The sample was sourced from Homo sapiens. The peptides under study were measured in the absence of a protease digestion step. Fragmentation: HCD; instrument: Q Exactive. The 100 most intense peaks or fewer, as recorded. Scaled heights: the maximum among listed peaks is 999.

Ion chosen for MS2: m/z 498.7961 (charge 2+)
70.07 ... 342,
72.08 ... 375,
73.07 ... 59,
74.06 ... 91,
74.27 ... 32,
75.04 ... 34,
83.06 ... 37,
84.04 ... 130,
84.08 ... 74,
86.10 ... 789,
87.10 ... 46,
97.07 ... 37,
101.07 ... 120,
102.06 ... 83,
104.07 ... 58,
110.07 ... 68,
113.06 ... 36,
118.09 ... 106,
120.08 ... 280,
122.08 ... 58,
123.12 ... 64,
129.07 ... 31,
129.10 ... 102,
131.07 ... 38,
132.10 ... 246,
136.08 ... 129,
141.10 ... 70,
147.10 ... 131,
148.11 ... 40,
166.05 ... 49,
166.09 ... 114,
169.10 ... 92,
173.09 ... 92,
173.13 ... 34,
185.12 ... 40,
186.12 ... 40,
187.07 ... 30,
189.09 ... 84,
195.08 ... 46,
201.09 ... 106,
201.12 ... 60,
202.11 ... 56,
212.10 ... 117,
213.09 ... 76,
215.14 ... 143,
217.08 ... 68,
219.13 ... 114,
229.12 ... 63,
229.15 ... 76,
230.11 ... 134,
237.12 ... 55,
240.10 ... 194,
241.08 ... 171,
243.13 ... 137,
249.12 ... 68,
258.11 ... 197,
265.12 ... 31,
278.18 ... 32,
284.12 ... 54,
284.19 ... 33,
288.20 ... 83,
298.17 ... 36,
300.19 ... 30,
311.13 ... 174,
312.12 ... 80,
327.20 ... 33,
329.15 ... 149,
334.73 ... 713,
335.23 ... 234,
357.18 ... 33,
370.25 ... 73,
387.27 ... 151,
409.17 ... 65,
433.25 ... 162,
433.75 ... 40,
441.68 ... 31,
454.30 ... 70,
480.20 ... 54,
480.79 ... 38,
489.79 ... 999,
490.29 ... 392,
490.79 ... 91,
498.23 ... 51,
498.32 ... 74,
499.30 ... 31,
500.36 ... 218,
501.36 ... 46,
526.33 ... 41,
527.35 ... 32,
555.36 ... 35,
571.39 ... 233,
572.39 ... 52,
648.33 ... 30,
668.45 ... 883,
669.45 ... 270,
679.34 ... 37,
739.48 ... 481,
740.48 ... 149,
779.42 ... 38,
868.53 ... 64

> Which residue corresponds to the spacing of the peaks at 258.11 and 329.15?
Taking the difference yields 71.04, in agreement with alanine (A), residue mass 71.04.

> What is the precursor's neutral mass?
(m/z − 1.00728) × 2 = 995.578 Da.

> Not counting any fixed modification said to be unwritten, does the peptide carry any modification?
Nope.

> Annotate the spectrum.
imm(P) (70.07), imm(V) (72.08), imm(E-H2O) (84.04), imm(L/I) (86.10), imm(L/I) isotope (87.10), a1 (101.07), imm(E) (102.06), y1 (132.10), int(AP-CO) (141.10), int(AP) (169.10), int(EA-CO) (173.09), int(EA) (201.09), a2 (230.11), b2-H2O (240.10), b2-NH3 (241.08), b2 (258.11), y2 (288.20), b3-H2O (311.13), b3-NH3 (312.12), b3 (329.15), y6^2 (334.73), y6^2 isotope (335.23), y7^2 (370.25), y3 (387.27), b4-NH3 (409.17), b8^2 (433.25), b8^2 isotope (433.75), b5-NH3 (480.20), precursor-H2O^2 (489.79), precursor-H2O^2 isotope (490.29), precursor-H2O^2 2nd isotope (490.79), y5 (571.39), y5 isotope (572.39), y6 (668.45), y6 isotope (669.45), y7 (739.48), y7 isotope (740.48), y8 (868.53)

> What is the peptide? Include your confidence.
QEAPALVRL (almost certain, 99%)

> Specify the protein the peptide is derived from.
AP-5 complex subunit beta-1 (AP5B1, Q2VPB7), residues 658 to 666.